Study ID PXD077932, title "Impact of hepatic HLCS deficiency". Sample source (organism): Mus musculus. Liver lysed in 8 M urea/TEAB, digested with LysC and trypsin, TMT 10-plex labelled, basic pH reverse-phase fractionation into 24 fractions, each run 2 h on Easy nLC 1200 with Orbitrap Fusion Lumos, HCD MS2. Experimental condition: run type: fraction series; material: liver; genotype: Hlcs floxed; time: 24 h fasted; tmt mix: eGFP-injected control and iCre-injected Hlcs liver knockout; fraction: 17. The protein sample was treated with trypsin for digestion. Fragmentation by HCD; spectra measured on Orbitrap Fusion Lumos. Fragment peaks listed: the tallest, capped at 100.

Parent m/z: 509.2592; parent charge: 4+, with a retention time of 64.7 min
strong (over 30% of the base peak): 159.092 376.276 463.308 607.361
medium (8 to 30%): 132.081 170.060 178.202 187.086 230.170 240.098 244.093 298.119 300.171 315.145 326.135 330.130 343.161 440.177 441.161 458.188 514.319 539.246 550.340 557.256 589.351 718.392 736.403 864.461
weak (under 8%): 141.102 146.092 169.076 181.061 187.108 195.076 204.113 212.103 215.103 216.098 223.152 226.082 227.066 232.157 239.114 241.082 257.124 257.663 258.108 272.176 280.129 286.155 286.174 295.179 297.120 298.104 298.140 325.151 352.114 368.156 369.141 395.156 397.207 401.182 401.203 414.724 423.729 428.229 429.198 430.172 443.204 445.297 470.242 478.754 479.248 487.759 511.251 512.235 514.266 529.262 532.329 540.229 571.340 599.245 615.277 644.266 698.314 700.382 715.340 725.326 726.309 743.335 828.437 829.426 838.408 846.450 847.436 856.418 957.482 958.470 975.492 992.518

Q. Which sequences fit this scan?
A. QDVDVWLWQQEGSSK[TMT6plex] (confidence 0.99)

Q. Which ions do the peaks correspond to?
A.
| m/z | ion |
|---|---|
| 159.092 | Imm-W |
| 187.108 | internal DV-CO |
| 215.103 | internal DV |
| 216.098 | a2 |
| 223.152 | y2-H2O++ |
| 226.082 | b2-H2O |
| 227.066 | b2-NH3 |
| 230.170 | intact tag |
| 232.157 | y2++ |
| 240.098 | internal QE-H2O |
| 244.093 | b2 |
| 257.124 | internal QQ |
| 258.108 | internal QE |
| 272.176 | internal WL-CO |
| 286.155 | internal VW |
| 295.179 | y4-H2O++ |
| 300.171 | internal WL |
| 315.145 | internal WQ |
| 325.151 | b3-H2O |
| 326.135 | b3-NH3 |
| 330.130 | internal DVD |
| 343.161 | b3 |
| 376.276 | y1 |
| 401.182 | internal DVW |
| 423.729 | y6-H2O++ |
| 428.229 | internal LWQ |
| 429.198 | internal DVDV |
| 440.177 | b4-H2O |
| 441.161 | b4-NH3 |
| 443.204 | internal WQQ |
| 445.297 | y2-H2O |
| 458.188 | b4 |
| 463.308 | y2 |
| 487.759 | y7-H2O++ |
| 514.266 | internal DVWL |
| 529.262 | a5 |
| 532.329 | y3-H2O |
| 539.246 | b5-H2O |
| 540.229 | b5-NH3 |
| 550.340 | y3 |
| 557.256 | b5 |
| 589.351 | y4-H2O |
| 607.361 | y4 |
| 715.340 | a6 |
| 718.392 | y5-H2O |
| 725.326 | b6-H2O |
| 726.309 | b6-NH3 |
| 736.403 | y5 |
| 743.335 | b6 |
| 838.408 | b7-H2O |
| 847.436 | y6-NH3 |
| 856.418 | b7 |
| 864.461 | y6 |
| 975.492 | y7-NH3 |
| 992.518 | y7 |

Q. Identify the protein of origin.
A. 3-hydroxyanthranilate 3,4-dioxygenase (Haao, Q78JT3), residues 224 to 238.

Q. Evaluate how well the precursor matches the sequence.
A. Taking 509.2587 as the calculated m/z, the error equals +1.0 ppm.

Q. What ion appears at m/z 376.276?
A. The ion y1 gives the peak at m/z 376.276; it corresponds to the last residue (K), charge 1+.